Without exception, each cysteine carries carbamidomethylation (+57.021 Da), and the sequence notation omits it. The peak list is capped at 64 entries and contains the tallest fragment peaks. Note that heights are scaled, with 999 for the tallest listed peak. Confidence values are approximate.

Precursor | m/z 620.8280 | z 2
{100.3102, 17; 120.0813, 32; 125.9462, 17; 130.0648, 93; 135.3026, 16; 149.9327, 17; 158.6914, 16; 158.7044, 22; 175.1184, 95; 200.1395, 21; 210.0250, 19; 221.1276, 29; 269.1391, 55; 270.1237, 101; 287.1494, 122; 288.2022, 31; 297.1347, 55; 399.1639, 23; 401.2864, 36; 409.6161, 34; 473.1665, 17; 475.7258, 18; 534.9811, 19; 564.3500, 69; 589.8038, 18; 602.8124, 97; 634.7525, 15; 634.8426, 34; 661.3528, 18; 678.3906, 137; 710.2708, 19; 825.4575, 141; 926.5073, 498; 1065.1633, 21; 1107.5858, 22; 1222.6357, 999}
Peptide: QWTFNYILR (prob. 99%)
Mods: none; Formula: C60H85N15O14; Cleavages seen: 7 of 8; Taxon: Homo sapiens; Neutral mass: 1239.641 Da; Order not shown by the fragments: Q1-W2
Ions assigned:
{100.3102, 17 unassigned; 120.0813, 32 imm F; 125.9462, 17 unassigned; 130.0648, 93 unassigned; 135.3026, 16 unassigned; 149.9327, 17 unassigned; 158.6914, 16 unassigned; 158.7044, 22 unassigned; 175.1184, 95 y(1); 200.1395, 21 unassigned; 210.0250, 19 unassigned; 221.1276, 29 unassigned; 269.1391, 55 unassigned; 270.1237, 101 unassigned; 287.1494, 122 a(2); 288.2022, 31 y(2); 297.1347, 55 b(2)-H2O; 399.1639, 23 b(3)-NH3; 401.2864, 36 y(3); 409.6161, 34 unassigned; 473.1665, 17 unassigned; 475.7258, 18 unassigned; 534.9811, 19 unassigned; 564.3500, 69 y(4); 589.8038, 18 unassigned; 602.8124, 97 unassigned; 634.7525, 15 unassigned; 634.8426, 34 unassigned; 661.3528, 18 unassigned; 678.3906, 137 y(5); 710.2708, 19 unassigned; 825.4575, 141 y(6); 926.5073, 498 y(7); 1065.1633, 21 unassigned; 1107.5858, 22 unassigned; 1222.6357, 999 unassigned}

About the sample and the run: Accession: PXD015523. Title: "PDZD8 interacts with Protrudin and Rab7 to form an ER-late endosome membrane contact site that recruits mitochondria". Taxon: Homo sapiens. Recorded for this sample: strain: HCT116; material: cells; treatment: DSP crosslinking; extract: immunoprecipitation, on-bead tryptic digest. Cleaved with trypsin. The mass spectrometer was Q Exactive Plus. The peak lists were processed by MaxQuant, which moves fragments of known charge to their 1+ m/z.